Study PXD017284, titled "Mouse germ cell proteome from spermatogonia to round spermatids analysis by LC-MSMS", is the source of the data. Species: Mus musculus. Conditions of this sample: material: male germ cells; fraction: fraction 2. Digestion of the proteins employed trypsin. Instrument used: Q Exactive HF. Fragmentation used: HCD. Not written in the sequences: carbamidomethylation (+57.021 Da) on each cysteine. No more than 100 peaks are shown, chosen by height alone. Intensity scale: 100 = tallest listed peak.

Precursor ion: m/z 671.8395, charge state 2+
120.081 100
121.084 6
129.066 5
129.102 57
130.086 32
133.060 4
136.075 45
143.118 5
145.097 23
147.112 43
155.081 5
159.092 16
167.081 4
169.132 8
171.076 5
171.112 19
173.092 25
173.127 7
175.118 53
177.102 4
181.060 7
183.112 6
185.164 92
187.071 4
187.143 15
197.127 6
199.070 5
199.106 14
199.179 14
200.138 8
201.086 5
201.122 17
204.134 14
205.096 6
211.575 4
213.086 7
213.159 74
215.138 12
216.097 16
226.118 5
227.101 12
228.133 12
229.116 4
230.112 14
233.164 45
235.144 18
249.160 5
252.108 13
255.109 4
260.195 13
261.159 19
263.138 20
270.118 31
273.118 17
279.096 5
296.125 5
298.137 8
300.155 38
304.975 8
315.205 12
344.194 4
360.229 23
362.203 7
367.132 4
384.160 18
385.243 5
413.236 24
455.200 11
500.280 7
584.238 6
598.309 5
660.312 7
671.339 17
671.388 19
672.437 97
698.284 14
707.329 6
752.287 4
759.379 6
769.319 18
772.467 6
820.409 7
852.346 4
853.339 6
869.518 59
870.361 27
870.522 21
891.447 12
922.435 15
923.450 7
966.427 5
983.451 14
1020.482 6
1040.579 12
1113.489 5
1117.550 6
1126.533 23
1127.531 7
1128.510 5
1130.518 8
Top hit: VIFITANEANHN, very high
PTMs: none; Chemical formula: C59H91N17O19; Calculated mass: 1341.6677 Da; Precursor mass error: -2.4 ppm; Backbone bonds with an ion: 10 of 11; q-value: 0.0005; From protein: Alpha-2-macroglobulin (A2M, Q7SIH1); Position in protein: 383-394; Protein's organism: Bos taurus; Specificity: one end was not made by the enzyme
Annotated peaks:
133.06	y1
270.12	y2
384.16	y3
455.20	y4
584.24	y5
698.28	y6
769.32	y7
870.36	y8
983.45	y9
1130.52	y10
213.16	b2
360.23	b3
252.11	y2-H2O
367.13	y3-NH3
752.29	y7-NH3
852.35	y8-H2O
853.34	y8-NH3
966.43	y9-NH3
1113.49	y10-NH3
185.16	a2
344.19	FIT-H2O internal
362.20	FIT internal
120.08	imm(F)
121.08	imm(F) isotope